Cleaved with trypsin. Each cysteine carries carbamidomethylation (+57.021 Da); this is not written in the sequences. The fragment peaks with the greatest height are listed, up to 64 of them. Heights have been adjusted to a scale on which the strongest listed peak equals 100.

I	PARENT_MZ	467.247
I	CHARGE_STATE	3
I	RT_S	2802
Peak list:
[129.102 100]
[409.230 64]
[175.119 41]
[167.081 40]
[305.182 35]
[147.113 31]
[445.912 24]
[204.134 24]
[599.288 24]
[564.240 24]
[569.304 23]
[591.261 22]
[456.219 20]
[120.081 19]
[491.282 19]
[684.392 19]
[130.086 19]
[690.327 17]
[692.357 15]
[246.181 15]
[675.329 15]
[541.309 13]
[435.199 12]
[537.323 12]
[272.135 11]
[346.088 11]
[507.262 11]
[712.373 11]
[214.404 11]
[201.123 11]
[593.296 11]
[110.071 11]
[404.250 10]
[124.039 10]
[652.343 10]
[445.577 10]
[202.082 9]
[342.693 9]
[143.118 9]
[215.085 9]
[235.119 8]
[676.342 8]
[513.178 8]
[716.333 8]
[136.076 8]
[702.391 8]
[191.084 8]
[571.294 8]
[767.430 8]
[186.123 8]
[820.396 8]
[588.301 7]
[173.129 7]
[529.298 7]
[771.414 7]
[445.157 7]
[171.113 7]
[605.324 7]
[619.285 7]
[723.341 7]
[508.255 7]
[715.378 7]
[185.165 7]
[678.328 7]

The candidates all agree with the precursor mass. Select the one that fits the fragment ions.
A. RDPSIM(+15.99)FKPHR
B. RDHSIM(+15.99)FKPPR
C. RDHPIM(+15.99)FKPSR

A
Per candidate, the matched b and y ions number 8 for A, 2 for B and 2 for C.

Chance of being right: 99%
Fragment assignments:
- 409.230: y3
- 175.119: y1
- 445.912: precursor-CH4SO^3
- 569.304: b5
- 456.219: b4
- 120.081: imm. F
- 684.392: y5
- 541.309: a5
- 537.323: y4
- 272.135: b2
- 110.071: imm. H
- 652.343: b6-CH4SO
- 716.333: b6
- 767.430: y6-CH4SO